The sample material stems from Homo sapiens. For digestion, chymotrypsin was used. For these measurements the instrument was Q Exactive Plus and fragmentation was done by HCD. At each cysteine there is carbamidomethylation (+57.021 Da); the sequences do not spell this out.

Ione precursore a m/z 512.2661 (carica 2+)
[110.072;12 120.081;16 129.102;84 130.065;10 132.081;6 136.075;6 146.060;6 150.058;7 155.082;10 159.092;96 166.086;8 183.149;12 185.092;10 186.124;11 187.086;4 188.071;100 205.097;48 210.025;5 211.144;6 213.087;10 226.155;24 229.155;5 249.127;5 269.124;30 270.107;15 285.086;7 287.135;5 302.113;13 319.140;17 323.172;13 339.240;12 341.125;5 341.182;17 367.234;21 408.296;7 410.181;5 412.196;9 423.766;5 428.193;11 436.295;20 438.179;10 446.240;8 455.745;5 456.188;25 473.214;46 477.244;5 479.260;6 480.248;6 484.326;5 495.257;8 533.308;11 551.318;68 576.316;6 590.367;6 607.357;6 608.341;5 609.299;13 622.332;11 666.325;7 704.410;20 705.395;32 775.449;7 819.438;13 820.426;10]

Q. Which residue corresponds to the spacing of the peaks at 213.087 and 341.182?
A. The interval measures 128.095 and matches lysine (K), residue mass 128.095.

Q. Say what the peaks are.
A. y1 +W (205.10), y2 +N (319.14), y4 +PG (473.21), b2 +DP (213.09), b3 +K (341.18), b5 +PI (551.32), b7 +PG (705.40), b8 +N (819.44), y1-H2O (187.09), y2-NH3 (302.11), y4-NH3 (456.19), y6-NH3 (666.33), y8-NH3++ (446.24), b3-H2O (323.17), b5-H2O (533.31), a2 (185.09), int PG (155.08), int PI-CO (183.15), int PI (211.14), int PK (226.16), int PGN (269.12), int KPI (339.24), int PKPI (436.30), int PIPGN (479.26), int PKPIPG (590.37), Imm-W (159.09)

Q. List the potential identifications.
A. DPKPIPGNW, near certain

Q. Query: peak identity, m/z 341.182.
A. The ion b3 accounts for m/z 341.182: the first 3 residues (DPK), charge 1+.

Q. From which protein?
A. Glutamine synthetase (GLUL, P15104), residues 239 to 247.

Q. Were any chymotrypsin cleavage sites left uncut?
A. Count: 0.